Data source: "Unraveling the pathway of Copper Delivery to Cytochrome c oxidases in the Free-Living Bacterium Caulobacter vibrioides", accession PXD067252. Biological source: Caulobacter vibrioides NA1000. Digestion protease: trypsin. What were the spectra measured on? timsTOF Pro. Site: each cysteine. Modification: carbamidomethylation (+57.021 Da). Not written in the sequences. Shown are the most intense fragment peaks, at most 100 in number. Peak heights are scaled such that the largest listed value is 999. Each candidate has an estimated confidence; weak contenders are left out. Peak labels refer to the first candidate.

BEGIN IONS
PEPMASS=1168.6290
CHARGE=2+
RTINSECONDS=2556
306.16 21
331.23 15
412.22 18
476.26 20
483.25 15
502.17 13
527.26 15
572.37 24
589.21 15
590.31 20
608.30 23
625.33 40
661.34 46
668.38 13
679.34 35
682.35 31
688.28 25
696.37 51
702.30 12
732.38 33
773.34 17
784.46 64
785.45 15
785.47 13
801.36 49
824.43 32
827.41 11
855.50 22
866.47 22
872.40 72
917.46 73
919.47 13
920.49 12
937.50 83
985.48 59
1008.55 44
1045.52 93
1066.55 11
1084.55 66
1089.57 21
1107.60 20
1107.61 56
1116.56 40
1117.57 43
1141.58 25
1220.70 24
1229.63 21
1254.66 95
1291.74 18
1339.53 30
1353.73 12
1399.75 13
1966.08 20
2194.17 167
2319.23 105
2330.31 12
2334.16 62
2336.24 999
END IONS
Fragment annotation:
mz,ion
306.16,y2+
476.26,y4+
590.31,y5+
661.34,y6+
732.38,y7+
917.46,y9+
1045.52,y10+
1116.56,y11+
1229.63,y12+
1399.75,y14+
2194.17,y22+
412.22,b5+
625.33,b7+
696.37,b8+
824.43,b9+
937.50,b10+
1008.55,b11+
1107.61,b12+
1220.70,b13+
1291.74,b14+
608.30,b7-NH3+
679.34,b8-NH3+
920.49,b10-NH3+
2336.24,parent+
483.25,PTANV internal
1117.57,y11+ 13C
Proposed sequence: AAPTANVAQIAVLAQGQAANGLMR
Conf.: high, 99%
Other candidates: none in contention
Mods: none
Calculated mass: 2335.2430 Da
Error: +0.2 ppm
Explained intensity: 67%
Bonds covered: 16 of 23
From protein: Parvulin-like PPIase (CCNA_01971, A0A0H3C975)
Location: 584-607
Precursor neutral mass: 2335.243 Da
Stretches of unproven order: P3-A5, N6-V7, G16-Q17, G21-L22, M23-R24
Probable co-eluting peptide: VSADEDAIALVGVDQAPDAGLLAK, 2+, precursor 1169.61. Ions: y3+ 331.23, b7+ 688.28, y8+ 784.46, b8+ 801.36, y9+ 855.50, b9+ 872.40, b10+ 985.48, b11+ 1084.55, y13+ 1254.66